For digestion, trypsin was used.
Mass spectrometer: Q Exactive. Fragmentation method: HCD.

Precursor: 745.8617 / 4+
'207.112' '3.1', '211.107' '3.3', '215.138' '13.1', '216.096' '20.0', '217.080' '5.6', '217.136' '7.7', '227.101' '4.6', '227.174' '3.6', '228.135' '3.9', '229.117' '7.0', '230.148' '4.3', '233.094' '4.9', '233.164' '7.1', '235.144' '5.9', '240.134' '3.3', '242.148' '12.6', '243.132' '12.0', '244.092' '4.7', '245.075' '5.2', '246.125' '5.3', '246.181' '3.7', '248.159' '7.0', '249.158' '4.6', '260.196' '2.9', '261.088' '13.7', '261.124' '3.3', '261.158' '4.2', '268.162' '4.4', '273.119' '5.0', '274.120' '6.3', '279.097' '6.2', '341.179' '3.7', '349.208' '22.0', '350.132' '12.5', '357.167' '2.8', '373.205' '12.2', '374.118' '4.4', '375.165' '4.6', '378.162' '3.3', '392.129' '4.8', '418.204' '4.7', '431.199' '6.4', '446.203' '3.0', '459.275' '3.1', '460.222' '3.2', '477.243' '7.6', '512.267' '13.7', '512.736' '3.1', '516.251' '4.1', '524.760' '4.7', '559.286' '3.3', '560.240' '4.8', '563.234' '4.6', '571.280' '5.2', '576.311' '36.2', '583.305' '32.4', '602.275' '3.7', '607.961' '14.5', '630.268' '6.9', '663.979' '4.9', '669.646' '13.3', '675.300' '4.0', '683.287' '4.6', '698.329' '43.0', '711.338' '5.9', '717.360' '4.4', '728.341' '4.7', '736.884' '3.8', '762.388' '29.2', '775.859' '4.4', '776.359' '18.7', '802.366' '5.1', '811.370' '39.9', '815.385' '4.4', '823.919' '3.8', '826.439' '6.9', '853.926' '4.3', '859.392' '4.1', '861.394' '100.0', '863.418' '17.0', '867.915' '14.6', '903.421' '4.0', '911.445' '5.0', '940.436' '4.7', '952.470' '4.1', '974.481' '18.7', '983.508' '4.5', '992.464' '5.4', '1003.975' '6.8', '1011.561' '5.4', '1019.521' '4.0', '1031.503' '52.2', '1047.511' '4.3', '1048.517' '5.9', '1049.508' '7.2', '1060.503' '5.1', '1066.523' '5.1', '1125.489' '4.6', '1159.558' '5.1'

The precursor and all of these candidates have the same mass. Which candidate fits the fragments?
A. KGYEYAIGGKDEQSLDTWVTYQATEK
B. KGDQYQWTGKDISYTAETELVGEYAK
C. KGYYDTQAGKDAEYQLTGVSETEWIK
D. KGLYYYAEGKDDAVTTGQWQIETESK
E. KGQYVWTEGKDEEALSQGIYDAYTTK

E, namely KGQYVWTEGKDEEALSQGIYDAYTTK. The matched b and y ions number 1 for A, 0 for B, 4 for C, 0 for D and 26 for E.

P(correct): 99%
Fragment matches: 216.096 is SQ internal, 217.080 is DE-28 internal, 230.148 is y2-18, 245.075 is DE internal, 248.159 is y2, 273.119 is SQG internal, 279.097 is YD internal, 349.208 is y3, 350.132 is YDA internal, 374.118 is DEE internal, 431.199 is y7^2, 460.222 is b4-17, 477.243 is b4, 512.267 is y4, 516.251 is y9^2, 559.286 is b5-17, 571.280 is y10-18^2, 576.311 is b5, 583.305 is y5, 607.961 is b16^3, 669.646 is b18^3, 698.329 is y6, 711.338 is b12^2, 762.388 is b6, 775.859 is b13^2, 802.366 is y21^3, 811.370 is b14^2, 859.392 is b15-17^2, 861.394 is y7, 867.915 is b15^2, 911.445 is b16^2, 974.481 is y8, 992.464 is b8, 1003.975 is b18^2, 1031.503 is y9, 1049.508 is b9, 1060.503 is b19^2, 1159.558 is y10